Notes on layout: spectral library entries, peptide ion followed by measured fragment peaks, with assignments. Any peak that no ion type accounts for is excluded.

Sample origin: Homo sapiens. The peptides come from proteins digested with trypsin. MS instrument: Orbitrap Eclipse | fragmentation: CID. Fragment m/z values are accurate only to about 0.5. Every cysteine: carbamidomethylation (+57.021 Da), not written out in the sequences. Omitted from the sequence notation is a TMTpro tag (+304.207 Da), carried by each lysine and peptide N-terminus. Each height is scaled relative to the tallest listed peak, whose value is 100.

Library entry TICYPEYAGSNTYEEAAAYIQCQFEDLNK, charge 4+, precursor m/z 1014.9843
451.32 93 y1
565.44 100 y2
678.42 31 y3
679.43 48 b3
842.50 91 b4
843.47 39 b4 M+1
921.45 30 b5-H2O
1040.49 29 a6
1068.54 35 b6
1069.56 63 y6
1077.68 54 b16²⁺
1113.32 53 b17²⁺
1117.23 30 y16²⁺
1148.50 55 b18²⁺
1197.79 39 y7
1286.78 40 b20²⁺
1378.52 79 y21²⁺
1413.93 31 y22²⁺
Est. probability: 99%